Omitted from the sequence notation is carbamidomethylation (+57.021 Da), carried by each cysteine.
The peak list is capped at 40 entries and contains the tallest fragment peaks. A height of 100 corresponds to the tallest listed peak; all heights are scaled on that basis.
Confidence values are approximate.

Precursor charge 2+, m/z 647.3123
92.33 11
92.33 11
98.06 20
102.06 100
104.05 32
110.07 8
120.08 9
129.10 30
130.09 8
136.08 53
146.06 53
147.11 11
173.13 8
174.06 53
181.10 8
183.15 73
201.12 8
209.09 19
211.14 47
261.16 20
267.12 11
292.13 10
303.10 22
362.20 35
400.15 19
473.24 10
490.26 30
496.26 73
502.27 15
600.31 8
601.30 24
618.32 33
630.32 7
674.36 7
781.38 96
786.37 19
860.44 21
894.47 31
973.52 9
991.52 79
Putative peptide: (+42.01)-MEPLYQQTNK
Probability correct: 99%
Formula: C56H88N14O19S
Theoretical neutral mass: 1292.6071 Da
Explained intensity: 85%
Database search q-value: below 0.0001
Protein's organism: Mus musculus
Observed mass: 1292.610 Da
Residues the ladder does not order: none
Marked peaks: 102.06 = imm. E, 104.05 = imm. M, 129.10 = y1-H2O, 130.09 = y1-NH3, 136.08 = imm. Y, 146.06 = a1, 147.11 = y1, 174.06 = b1, 183.15 = int. PL-CO, 211.14 = int. PL, 261.16 = y2, 292.13 = int. YQ, 303.10 = b2, 362.20 = y3, 400.15 = b3, 473.24 = y4-NH3, 490.26 = y4, 496.26 = y8++, 502.27 = int. PLYQ, 600.31 = y5-H2O, 601.30 = y5-NH3, 618.32 = y5, 781.38 = y6, 894.47 = y7, 973.52 = y8-H2O, 991.52 = y8

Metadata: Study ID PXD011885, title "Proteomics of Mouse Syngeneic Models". The analysed material came from Mus musculus. The sample: strain: RENCA; tumor type: renal cancer; extract: membrane-enriched fraction. Protease used: trypsin. Data were collected with HCD fragmentation on Q Exactive.